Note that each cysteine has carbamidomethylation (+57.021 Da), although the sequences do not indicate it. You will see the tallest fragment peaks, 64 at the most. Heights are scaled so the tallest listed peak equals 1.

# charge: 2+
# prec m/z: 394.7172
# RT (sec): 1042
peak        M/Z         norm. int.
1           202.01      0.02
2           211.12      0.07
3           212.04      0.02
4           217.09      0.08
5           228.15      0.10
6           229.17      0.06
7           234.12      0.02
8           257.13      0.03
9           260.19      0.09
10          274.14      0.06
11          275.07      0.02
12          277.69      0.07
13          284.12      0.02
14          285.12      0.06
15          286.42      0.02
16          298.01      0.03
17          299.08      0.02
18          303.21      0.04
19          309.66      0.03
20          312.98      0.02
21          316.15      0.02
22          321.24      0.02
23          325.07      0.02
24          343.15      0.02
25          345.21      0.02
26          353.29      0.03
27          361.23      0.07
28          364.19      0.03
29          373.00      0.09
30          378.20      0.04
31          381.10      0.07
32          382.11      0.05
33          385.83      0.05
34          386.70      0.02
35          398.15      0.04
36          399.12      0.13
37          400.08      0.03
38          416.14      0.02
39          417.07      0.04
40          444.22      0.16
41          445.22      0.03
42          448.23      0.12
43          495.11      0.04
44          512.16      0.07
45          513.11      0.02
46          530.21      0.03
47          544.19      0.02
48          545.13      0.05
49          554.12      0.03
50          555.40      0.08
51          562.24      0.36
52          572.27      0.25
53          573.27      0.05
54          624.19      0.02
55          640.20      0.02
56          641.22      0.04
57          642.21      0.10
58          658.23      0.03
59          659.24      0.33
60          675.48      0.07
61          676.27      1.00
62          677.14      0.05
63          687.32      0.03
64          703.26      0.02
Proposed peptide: SEQAVVR
Assignment confidence: probable, 90%
PTMs: none; Elemental formula: C32H57N11O12; Calculated monoisotopic mass: 787.4188 Da; Share of listed intensity explained: 21%; Protein's organism: Bacillus subtilis; Order taken from the database: S1-E2, V6-R7
Peak labels:
217.09 → b2
257.13 → y2-NH3
274.14 → y2
373.00 → y3
398.15 → b4-H2O
399.12 → b4-NH3
400.08 → b4-NH3 M+1
416.14 → b4
444.22 → y4
445.22 → y4 M+1
572.27 → y5
573.27 → y5 M+1

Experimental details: The sample was obtained from Bacillus subtilis subsp. subtilis NCIB 3610 = ATCC 6051 = DSM 10. Protease: trypsin. Precursor fragmentation: HCD. MS2 resolution: low (0.5 m/z tolerance).